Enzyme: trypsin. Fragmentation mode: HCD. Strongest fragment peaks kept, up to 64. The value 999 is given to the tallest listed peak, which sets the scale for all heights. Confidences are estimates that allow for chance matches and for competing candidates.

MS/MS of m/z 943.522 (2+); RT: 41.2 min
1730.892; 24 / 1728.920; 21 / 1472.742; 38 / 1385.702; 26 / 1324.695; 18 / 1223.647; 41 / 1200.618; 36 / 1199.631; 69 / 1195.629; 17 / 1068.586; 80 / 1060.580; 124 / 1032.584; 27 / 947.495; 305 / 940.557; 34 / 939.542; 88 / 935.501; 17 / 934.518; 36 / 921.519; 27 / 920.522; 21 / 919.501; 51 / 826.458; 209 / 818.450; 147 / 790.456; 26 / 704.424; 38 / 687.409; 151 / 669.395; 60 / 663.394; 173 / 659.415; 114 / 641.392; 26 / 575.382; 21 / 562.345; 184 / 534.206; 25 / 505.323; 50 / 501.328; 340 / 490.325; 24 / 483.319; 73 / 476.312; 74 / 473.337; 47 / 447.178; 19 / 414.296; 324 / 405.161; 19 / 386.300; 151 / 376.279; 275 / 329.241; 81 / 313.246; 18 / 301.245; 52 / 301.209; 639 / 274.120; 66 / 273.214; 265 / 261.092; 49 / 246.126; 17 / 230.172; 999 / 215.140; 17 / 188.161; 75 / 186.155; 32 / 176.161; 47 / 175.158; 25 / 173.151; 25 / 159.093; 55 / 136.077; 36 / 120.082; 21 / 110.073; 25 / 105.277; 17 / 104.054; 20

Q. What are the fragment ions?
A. y1 +K(+229.16) at 376.279 | y2 +E at 505.323 | y3 +G at 562.345 | y4 +T at 663.394 | y5 +Y at 826.458 | y6 +I at 939.542 | y7 +E at 1068.586 | y8 +M at 1199.631 | y9 +W at 1385.702 | y10 +S at 1472.742 | b1 +(+229.16)-A at 301.209 | b2 +I at 414.296 | b3 +S at 501.328 | b4 +W at 687.409 | b5 +M at 818.450 | b6 +E at 947.495 | b7 +I at 1060.580 | b8 +Y at 1223.647 | b9 +T at 1324.695 | b3-H2O at 483.319 | b4-H2O at 669.395 | a1 at 273.214 | a2 at 386.300 | a3 at 473.337 | a4 at 659.415 | a5 at 790.456 | a6 at 919.501 | a7 at 1032.584 | p-H2O^2+ at 934.518 | internal SW-CO at 246.126 | internal ME at 261.092 | internal SW at 274.120 | internal SWM at 405.161 | internal SWME at 534.206 | imm(M) at 104.054 | imm(Y) at 136.077 | imm(W) at 159.093 | intact tag at 230.172

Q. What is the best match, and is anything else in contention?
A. (+229.16)-AISWMEIYTGEK(+229.16) (0.99)

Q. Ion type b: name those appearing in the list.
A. b1, b2, b3, b4, b5, b6, b7, b8 and b9.

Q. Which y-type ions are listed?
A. y1, y2, y3, y4, y5, y6, y7, y8, y9 and y10.